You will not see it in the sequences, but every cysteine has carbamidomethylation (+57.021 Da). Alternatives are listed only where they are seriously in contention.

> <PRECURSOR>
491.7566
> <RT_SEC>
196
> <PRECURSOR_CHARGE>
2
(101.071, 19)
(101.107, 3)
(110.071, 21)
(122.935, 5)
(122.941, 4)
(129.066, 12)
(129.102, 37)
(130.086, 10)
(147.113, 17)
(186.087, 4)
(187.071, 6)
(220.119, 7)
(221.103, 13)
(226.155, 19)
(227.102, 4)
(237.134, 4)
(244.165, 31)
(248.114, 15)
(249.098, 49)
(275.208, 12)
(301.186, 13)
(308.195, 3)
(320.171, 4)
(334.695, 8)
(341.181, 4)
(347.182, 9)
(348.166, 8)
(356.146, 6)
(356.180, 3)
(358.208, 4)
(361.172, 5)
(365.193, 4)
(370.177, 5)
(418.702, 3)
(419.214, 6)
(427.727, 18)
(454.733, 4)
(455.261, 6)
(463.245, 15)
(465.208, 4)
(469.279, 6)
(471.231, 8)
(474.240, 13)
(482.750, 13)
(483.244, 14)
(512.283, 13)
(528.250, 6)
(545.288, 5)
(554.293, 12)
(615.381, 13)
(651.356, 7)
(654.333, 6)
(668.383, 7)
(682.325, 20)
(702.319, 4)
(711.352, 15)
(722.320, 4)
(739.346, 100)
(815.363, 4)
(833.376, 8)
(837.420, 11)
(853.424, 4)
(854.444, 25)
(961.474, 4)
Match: GAGERGPGGPK
How sure: 0.99
Competing matches: n/a
Modified residues: none; Molecular formula: C40H67N15O14; Monoisotopic mass: 981.4992 Da; Precursor error: -0.6 ppm; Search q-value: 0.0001; Protein match: Sorbin and SH3 domain-containing protein 1 (SORBS1, Q9BX66); Residues whose order the peaks leave open: none
Fragment ions:
101.071: a2+
101.107: imm K
129.066: b2+
129.102: y1-H2O+
130.086: y1-NH3+
147.113: y1+
186.087: b3+
187.071: internal-GE
226.155: y2-H2O+
244.165: y2+
301.186: y3+
334.695: y7++
341.181: y4-NH3+
358.208: y4+
361.172: b9-H2O++
370.177: b9++
418.702: b10++
419.214: y9-NH3++
427.727: y9++
454.733: y10-NH3++
455.261: y5+
463.245: y10++
471.231: b5+
482.750: parent-H2O++
483.244: parent-NH3++
512.283: y6+
528.250: b6+
651.356: y7-NH3+
654.333: a8+
668.383: y7+
682.325: b8+
711.352: a9+
722.320: b9-NH3+
739.346: b9+
837.420: y9-NH3+
854.444: y9+

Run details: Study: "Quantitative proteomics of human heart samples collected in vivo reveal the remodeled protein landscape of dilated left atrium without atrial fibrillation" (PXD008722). Sample source (organism): Homo sapiens. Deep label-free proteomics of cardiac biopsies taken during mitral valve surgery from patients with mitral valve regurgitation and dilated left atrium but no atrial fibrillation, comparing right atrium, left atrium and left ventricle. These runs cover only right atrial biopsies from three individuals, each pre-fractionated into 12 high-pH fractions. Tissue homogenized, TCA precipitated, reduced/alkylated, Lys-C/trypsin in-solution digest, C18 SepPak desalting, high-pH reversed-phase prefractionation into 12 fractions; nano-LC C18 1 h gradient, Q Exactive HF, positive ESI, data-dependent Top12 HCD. The sample: material: right atrium biopsy; clinical group: mitral valve regurgitation; fraction: 2. Peptides were produced with trypsin as the protease. How were the ions fragmented? By HCD.